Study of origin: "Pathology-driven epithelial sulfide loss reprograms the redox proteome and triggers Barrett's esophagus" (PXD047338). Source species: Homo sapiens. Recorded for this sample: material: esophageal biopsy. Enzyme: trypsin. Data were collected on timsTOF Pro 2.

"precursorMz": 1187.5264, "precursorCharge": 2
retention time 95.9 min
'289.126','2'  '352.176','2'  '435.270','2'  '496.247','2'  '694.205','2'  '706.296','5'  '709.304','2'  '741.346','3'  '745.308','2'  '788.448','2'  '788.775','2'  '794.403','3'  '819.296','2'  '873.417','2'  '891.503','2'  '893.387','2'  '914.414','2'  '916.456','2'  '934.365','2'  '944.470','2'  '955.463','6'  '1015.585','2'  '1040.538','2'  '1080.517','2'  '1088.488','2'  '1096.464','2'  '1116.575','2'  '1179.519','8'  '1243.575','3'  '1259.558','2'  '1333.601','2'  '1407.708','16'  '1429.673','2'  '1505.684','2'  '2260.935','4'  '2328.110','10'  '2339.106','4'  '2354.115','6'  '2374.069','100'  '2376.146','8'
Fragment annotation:
706.296: b6+
1505.684: y13+
2260.935: y19+
Putative IDs:
1. ISFDNEYFNQSDFSSVAM[+15.9949]TR 0.60